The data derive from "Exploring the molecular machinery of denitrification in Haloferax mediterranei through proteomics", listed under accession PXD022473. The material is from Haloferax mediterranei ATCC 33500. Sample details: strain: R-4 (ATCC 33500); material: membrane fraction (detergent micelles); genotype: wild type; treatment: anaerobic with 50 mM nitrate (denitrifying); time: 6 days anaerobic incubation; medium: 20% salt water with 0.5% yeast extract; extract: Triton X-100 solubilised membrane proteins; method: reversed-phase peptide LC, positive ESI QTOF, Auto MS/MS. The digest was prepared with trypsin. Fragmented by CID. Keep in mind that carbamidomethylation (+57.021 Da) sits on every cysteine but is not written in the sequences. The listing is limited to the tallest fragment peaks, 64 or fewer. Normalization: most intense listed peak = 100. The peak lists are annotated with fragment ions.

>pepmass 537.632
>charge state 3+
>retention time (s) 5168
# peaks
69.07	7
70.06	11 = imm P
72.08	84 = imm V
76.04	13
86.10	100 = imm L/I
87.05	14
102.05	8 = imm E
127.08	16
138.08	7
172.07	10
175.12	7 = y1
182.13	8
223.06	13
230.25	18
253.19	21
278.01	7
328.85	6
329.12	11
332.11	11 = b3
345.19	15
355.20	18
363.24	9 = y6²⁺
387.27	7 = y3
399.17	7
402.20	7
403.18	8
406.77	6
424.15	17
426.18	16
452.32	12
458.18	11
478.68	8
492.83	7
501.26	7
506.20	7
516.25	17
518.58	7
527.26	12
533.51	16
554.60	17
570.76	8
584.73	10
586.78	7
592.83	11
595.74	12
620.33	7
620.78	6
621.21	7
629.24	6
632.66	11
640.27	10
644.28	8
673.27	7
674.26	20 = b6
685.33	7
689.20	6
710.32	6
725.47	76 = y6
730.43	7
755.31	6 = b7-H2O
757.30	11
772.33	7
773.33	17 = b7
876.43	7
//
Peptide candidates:
* SQ(deam)DVENVIPIQVLR (prob. 0.35)
Measured neutral mass: 1609.874 Da